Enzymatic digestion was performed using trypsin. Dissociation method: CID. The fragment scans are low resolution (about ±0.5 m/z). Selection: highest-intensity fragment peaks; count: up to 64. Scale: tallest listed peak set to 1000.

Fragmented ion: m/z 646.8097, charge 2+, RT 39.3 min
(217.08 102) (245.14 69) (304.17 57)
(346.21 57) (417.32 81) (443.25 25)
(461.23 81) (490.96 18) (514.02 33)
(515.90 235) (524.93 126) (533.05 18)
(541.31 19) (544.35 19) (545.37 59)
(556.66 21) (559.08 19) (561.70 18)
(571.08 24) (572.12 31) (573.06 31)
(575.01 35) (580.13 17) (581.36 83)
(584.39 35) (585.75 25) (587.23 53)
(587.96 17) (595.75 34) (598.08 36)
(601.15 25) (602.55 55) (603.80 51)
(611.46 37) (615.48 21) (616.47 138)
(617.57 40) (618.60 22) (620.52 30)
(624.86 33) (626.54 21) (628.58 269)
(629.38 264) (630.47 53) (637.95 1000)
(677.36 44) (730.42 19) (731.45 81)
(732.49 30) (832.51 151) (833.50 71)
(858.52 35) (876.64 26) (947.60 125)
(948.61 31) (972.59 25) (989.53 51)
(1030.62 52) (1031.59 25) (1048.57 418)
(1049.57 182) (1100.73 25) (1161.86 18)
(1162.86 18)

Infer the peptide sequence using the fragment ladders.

The precursor ion (m/z 646.8097, charge 2+) has a neutral mass of 1291.605 Da.

Start at 19.018 (water plus a proton) and follow the y series from the C-terminus:
y2 304.17: +285.15 = a gap (could be E + R, or V + W, in either order)
y3 417.32: +113.15 = L/I
y4 545.37: +128.05 = K/Q
y5 616.47: +71.10 = A
y6 731.45: +114.98 = D
y7 832.51: +101.06 = T
y8 947.60: +115.09 = D
y9 1048.57: +100.97 = T
MH+ exceeds the last y ion by 244.04, corresponding to a gap (could be D + E, or F + P, or L/I + M, or M(+15.99) + P, in either order)

From a start of one proton (1.007), the b ions read from the N-terminal end:
b2 245.14: +244.13 = a gap (could be D + E, or F + P, or L/I + M, or M(+15.99) + P, in either order)
b3 346.21: +101.07 = T
b4 461.23: +115.02 = D
b6 677.36: +216.13 = a gap (could be C + L/I, or D + T, or E + S, in either order)
b ion 989.53: +312.17 = maybe R + R
From the last b ion to the whole peptide (MH+, less water): 285.07 = a gap (could be E + R, or V + W, in either order)

Together the steps give [244.13]TDTDA(K/Q)L[285.15], with each open stretch written as its mass. Each L may be isoleucine.

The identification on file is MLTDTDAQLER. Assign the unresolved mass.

Gap 244.13 -> ML (244.125)
Gap 285.15 -> ER (285.144)
The peptide's calculated mass is 1291.608 Da.

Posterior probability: 99%
Fragment annotation:
217.08 → a2
245.14 → b2
304.17 → y2
346.21 → b3
417.32 → y3
443.25 → b4-H2O
461.23 → b4
515.90 → y9-H2O++
524.93 → y9++
544.35 → b5-H2O
545.37 → y4
581.36 → y10++
616.47 → y5
617.57 → y5 M+1
637.95 → precursor-H2O++
677.36 → b6
730.42 → b7-H2O
731.45 → y6
732.49 → y6 M+1
832.51 → y7
833.50 → y7 M+1
858.52 → b8-H2O
947.60 → y8
948.61 → y8 M+1
972.59 → b9-NH3
989.53 → b9
1030.62 → y9-H2O
1048.57 → y9
1049.57 → y9 M+1